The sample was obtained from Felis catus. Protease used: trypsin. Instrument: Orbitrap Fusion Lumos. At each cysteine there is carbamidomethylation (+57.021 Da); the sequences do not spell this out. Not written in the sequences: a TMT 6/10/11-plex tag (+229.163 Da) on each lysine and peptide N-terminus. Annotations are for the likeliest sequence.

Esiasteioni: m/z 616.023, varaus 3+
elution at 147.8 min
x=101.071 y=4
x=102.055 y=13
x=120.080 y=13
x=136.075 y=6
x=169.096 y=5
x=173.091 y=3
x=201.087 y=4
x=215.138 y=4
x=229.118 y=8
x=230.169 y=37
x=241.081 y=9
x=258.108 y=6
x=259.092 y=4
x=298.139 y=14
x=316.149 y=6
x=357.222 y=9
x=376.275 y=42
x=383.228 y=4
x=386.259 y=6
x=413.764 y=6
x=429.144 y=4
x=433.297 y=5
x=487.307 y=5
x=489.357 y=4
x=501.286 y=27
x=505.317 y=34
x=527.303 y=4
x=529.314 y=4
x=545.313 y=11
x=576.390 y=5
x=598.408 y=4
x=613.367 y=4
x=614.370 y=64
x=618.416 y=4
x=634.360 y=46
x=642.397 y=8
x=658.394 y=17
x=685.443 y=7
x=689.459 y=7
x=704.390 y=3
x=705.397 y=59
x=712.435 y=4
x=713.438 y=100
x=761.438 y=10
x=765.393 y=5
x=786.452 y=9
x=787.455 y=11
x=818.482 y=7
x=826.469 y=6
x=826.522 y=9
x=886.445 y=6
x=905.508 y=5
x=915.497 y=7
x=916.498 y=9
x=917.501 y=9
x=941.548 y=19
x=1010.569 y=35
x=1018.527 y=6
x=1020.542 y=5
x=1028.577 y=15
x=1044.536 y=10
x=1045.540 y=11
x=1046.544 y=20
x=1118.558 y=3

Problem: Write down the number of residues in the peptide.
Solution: Number of residues: 13.

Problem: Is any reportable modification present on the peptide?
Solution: Yes. The peptide carries the following: deamidation on N7.

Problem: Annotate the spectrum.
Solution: {"102.055": "imm(E)", "173.091": "int. AE-CO", "201.087": "int. AE", "229.118": "int. DL", "230.169": "intact tag", "241.081": "int. EE-H2O", "259.092": "int. EE", "298.139": "int. LN(deam)S-H2O", "316.149": "int. LN(deam)S", "376.275": "y1", "386.259": "b2", "487.307": "y2-H2O", "501.286": "b3", "505.317": "y2", "614.370": "b4", "634.360": "y3", "685.443": "a5", "705.397": "y4", "713.438": "b5", "818.482": "y5", "826.522": "b6", "905.508": "y6", "941.548": "b7", "1010.569": "b8-H2O", "1020.542": "y7", "1028.577": "b8"}

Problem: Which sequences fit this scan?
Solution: GVDLVLN(deam)SLAEEK, 99%

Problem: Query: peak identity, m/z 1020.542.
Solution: Peak m/z 1020.542 -> y7: the last 7 residues (NSLAEEK), charge 1+.

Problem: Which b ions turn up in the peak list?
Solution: b2, b3, b4, b5, b6, b7 and b8.

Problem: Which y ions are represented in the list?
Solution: y1, y2, y3, y4, y5, y6 and y7.

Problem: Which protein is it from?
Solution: Fatty acid synthase (FASN, A0ABI7YDG3), residues 1895 to 1907.